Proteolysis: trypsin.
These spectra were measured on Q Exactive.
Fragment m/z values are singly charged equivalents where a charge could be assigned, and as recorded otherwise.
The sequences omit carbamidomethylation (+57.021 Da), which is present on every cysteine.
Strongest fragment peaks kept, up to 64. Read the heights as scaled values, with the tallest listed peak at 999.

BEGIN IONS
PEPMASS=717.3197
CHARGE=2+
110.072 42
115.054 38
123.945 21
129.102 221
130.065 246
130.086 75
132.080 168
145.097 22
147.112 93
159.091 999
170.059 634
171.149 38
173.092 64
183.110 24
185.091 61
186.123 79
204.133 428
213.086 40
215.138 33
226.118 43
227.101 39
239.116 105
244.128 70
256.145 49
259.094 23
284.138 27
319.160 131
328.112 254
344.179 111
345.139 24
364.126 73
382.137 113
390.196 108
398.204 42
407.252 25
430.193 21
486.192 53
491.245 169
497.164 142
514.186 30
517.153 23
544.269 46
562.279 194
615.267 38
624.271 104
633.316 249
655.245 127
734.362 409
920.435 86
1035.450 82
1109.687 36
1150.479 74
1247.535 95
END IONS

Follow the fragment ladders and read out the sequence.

The uncharged mass of the precursor at m/z 717.3197 (2+) is 1432.625 Da.

The y series is read from the C-terminus and starts from water plus a proton (19.018):
y1 147.112: +128.094 = K
y2 204.133: +57.021 = G
y3 319.160: +115.027 = D
y4 390.196: +71.036 = A
y5 491.245: +101.049 = T
y6 562.279: +71.034 = A
y7 633.316: +71.037 = A
y8 734.362: +101.046 = T
y9 920.435: +186.073 = W
y10 1035.450: +115.015 = D
y11 1150.479: +115.029 = D
y12 1247.535: +97.056 = P
Spacing between the final y ion and MH+: 186.10 = W

b series (read from the N-terminus; start 1.007, a proton):
b2 284.138: +283.131 = a gap (could be P + W, in either order)
b4 514.186: +230.048 = possibly D + D

Match: WPDDWTAATADGK, calculated mass 1432.626 Da.

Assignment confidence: high
Peak annotations:
- 147.11: y1 +K
- 204.13: y2 +G
- 319.16: y3 +D
- 390.20: y4 +A
- 491.25: y5 +T
- 562.28: y6 +A
- 633.32: y7 +A
- 734.36: y8 +T
- 920.44: y9 +W
- 1035.45: y10 +D
- 1150.48: y11 +D
- 1247.54: y12 +P
- 624.27: y12²⁺
- 284.14: b2 +WP
- 514.19: b4 +DD
- 129.10: y1-H2O
- 130.09: y1-NH3
- 186.12: y2-H2O
- 544.27: y6-H2O
- 615.27: y12-H2O²⁺
- 256.15: a2
- 486.19: a4
- 145.10: internal TA-CO
- 173.09: internal TA
- 185.09: internal PD-CO
- 213.09: internal PD
- 226.12: internal TAA-H2O
- 244.13: internal TAA
- 328.11: internal PDD
- 345.14: internal TADG
- 159.09: imm W